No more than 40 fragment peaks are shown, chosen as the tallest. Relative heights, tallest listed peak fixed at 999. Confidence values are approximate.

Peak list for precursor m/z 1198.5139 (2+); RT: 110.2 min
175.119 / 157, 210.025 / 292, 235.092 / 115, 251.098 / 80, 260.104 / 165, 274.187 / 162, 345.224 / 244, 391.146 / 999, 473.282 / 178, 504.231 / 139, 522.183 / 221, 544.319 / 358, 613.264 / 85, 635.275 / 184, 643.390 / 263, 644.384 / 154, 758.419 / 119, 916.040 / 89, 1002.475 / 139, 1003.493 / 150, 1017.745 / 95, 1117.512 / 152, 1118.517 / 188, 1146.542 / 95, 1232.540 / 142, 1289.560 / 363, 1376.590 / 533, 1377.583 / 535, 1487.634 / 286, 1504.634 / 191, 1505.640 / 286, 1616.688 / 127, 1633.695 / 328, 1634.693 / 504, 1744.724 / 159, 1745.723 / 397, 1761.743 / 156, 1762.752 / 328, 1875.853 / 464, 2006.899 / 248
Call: MMQMLQEQSGDDEDDVAQAVR, 99%
Formula: C94H154N28O39S3 | Calculated monoisotopic mass: 2395.0090 Da | Backbone bonds with an ion: 17 of 20 | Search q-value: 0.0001 | Measured neutral mass: 2395.013 Da
Assignments:
175.119 / 157 y1, 210.025 / 292 ?, 235.092 / 115 a2, 251.098 / 80 ?, 260.104 / 165 MQ internal, 274.187 / 162 y2, 345.224 / 244 y3, 391.146 / 999 b3, 473.282 / 178 y4, 504.231 / 139 MQML internal, 522.183 / 221 b4, 544.319 / 358 y5, 613.264 / 85 ?, 635.275 / 184 b5, 643.390 / 263 y6, 644.384 / 154 ?, 758.419 / 119 y7, 916.040 / 89 ?, 1002.475 / 139 y9, 1003.493 / 150 ?, 1017.745 / 95 ?, 1117.512 / 152 y10, 1118.517 / 188 y10 M+1, 1146.542 / 95 ?, 1232.540 / 142 y11, 1289.560 / 363 y12, 1376.590 / 533 y13, 1377.583 / 535 y13 M+1, 1487.634 / 286 y14-NH3, 1504.634 / 191 y14, 1505.640 / 286 y14 M+1, 1616.688 / 127 ?, 1633.695 / 328 y15, 1634.693 / 504 y15 M+1, 1744.724 / 159 y16-NH3, 1745.723 / 397 ?, 1761.743 / 156 y16, 1762.752 / 328 y16 M+1, 1875.853 / 464 ?, 2006.899 / 248 ?

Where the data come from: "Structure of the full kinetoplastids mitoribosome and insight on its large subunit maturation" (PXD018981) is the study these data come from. Species in the dataset: Leishmania tarentolae and Trypanosoma cruzi cruzi. Proteolysis: trypsin. Which instrument? Q Exactive.